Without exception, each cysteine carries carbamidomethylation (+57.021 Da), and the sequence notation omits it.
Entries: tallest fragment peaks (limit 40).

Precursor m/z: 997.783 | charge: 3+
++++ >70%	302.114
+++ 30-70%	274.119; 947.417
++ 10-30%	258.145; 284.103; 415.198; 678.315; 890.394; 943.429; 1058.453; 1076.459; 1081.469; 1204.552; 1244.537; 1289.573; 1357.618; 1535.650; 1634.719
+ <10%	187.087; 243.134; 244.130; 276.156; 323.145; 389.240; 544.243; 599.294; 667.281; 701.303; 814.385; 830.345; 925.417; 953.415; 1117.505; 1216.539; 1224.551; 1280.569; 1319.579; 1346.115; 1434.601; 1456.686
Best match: DWLESQGHQYIVTDDKEGPDCELEK
Conf.: 99%
Competing matches: none close
Mods: only the fixed ones
Calculated monoisotopic mass: 2990.3240 Da
Matched intensity: 86%
Bond coverage: 17 of 24
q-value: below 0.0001
Neutral mass: 2990.327 Da
Peak labels:
int. LE: 243.134
int. DK: 244.130
y2-H2O: 258.145
a2: 274.119
y2: 276.156
b2-H2O: 284.103
b2: 302.114
int. QGH: 323.145
y3: 389.240
b3: 415.198
b4: 544.243
y5: 678.315
y7: 890.394
a8: 925.417
y8: 947.417
b8: 953.415
y9-H2O: 1058.453
y9: 1076.459
b9: 1081.469
y10: 1204.552
a10: 1216.539
y21++: 1224.551
b10: 1244.537
y22-NH3++: 1280.569
y11: 1319.579
b11: 1357.618
y12: 1434.601
b12: 1456.686
y13: 1535.650
y14: 1634.719

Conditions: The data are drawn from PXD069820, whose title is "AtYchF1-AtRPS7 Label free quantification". Organism: Arabidopsis thaliana. Experimental condition: material: whole seedlings; time: 11 days old. Enzymatic digestion was performed using trypsin. Instrument = Orbitrap Fusion Lumos; fragmentation = HCD.